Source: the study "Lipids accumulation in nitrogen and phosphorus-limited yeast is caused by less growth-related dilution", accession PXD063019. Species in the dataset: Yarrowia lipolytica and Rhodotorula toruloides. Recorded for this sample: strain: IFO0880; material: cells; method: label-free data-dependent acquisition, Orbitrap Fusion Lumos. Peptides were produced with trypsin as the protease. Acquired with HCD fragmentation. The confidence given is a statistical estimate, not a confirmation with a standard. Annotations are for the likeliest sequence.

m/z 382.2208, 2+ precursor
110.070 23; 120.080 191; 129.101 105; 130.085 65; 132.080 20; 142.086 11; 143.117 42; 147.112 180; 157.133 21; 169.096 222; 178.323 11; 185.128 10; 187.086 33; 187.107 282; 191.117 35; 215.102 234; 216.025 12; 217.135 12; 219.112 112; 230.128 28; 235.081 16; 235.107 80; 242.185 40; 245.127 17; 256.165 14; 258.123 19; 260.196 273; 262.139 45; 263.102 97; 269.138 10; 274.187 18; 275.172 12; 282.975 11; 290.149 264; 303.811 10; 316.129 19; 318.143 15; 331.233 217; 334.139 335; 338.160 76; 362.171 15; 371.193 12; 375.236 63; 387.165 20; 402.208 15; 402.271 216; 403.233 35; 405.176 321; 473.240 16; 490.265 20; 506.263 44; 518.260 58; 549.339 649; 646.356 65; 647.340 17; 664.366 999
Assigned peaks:
147.112 → y_1
260.196 → y_2
331.233 → y_3
402.271 → y_4
549.339 → y_5
275.172 → y_5 2+
664.366 → y_6
215.102 → b_2
362.171 → b_3
129.101 → y_1-H2O
130.085 → y_1-NH3
242.185 → y_2-H2O
646.356 → y_6-H2O
647.340 → y_6-NH3
187.107 → a_2
157.133 → int(AL-CO)
185.128 → int(AL)
191.117 → int(FA-CO)
219.112 → int(FA)
235.107 → int(DF-CO)
256.165 → int(AAL)
263.102 → int(DF)
290.149 → int(FAA)
334.139 → int(DFA)
403.233 → int(FAAL)
405.176 → int(DFAA)
120.080 → F immonium
Top candidate: VDFAALK (confident, 99%)
Mods: none
Calculated monoisotopic mass: 762.4276 Da
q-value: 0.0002